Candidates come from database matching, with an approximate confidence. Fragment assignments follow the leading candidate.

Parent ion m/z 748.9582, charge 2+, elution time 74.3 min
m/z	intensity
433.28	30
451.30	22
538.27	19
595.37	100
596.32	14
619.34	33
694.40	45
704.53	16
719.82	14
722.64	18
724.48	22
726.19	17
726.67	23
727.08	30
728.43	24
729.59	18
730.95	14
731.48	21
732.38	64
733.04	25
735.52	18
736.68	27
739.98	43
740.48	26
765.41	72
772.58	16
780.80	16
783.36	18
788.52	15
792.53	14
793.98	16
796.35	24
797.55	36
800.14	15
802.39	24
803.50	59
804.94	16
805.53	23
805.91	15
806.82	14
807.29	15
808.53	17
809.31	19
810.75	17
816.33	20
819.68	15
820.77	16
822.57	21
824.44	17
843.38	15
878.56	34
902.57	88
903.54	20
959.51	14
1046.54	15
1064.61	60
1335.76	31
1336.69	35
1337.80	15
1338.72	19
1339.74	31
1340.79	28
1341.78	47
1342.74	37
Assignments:
433.28: b1
451.30: y1
538.27: y2
595.37: y3
596.32: y3 M+1
619.34: b2
694.40: y4
704.53: a3
732.38: b3
739.98: p-H2O++
765.41: y5
803.50: b4
878.56: y6
902.57: b5
903.54: b5 M+1
959.51: b6
1046.54: b7
1064.61: y7
Proposed sequence: (tmtpro)-QWLAVGSK(tmtpro)
Confidence in the match: 0.99
Could also be: -
Elemental formula: C57[13C]14H115N13[15N]4O17; Theoretical neutral mass: 1495.9008 Da; Mass error: +0.7 ppm; Intensity explained: 43%; Cleavages seen: 7 of 7; Measured neutral mass: 1495.902 Da; Stretches of unproven order: none

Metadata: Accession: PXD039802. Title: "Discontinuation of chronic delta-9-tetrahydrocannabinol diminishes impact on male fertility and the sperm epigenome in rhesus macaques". The analysed material came from Macaca mulatta. Sample conditions: run type: fraction series; material: seminal fluid; mixed conditions: pre-THC, moderate THC, heavy THC and post-discontinuation samples plus pooled reference. Cleaved with trypsin. These spectra were measured on Orbitrap Fusion. Expect fragment mass errors of up to 0.5 m/z.